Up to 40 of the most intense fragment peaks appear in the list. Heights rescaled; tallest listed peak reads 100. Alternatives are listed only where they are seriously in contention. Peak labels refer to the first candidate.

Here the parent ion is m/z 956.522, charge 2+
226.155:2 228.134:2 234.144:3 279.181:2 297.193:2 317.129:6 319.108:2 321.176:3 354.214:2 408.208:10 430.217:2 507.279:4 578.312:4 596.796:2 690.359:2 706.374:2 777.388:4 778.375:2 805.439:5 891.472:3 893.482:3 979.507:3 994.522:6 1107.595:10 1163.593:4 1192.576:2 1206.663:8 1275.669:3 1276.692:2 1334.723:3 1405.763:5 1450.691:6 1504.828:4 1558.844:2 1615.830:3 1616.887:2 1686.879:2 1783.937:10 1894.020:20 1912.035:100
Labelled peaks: 234.144 [y2 +SK], 321.176 [y3 +S], 408.208 [y4 +S], 507.279 [y5 +V], 578.312 [y6 +A], 706.374 [y7 +Q], 805.439 [y8 +V], 1275.669 [y12], 1558.844 [y15 +PSV], 1615.830 [y16 +G], 1686.879 [y17 +A], 1783.937 [y18 +P], 226.155 [b2 +KP], 297.193 [b3 +A], 354.214 [b4 +G], 994.522 [b10], 1107.595 [b11 +I], 1206.663 [b12 +V], 1334.723 [b13 +Q], 1405.763 [b14 +A], 1504.828 [b15 +V], 279.181 [b3-H2O], 1912.035 [precursor]
ID: KPAGPSVS[Formyl]ELIVQAVSSSK
Est. probability: 0.80

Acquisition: Sample organism: Mus musculus. Experimental condition: strain: EGFP-SSC cell line; material: spermatogonial stem cell lysate; treatment: H3K9me2 peptide bait; time: 48 h differentiation co-culture; extract: biotin-streptavidin peptide pull-down, on-bead digest. enzyme=trypsin. Acquired on Orbitrap Fusion Lumos. These are deconvoluted peaks, so an ion of higher charge, the precursor included, can appear at its 1+ m/z.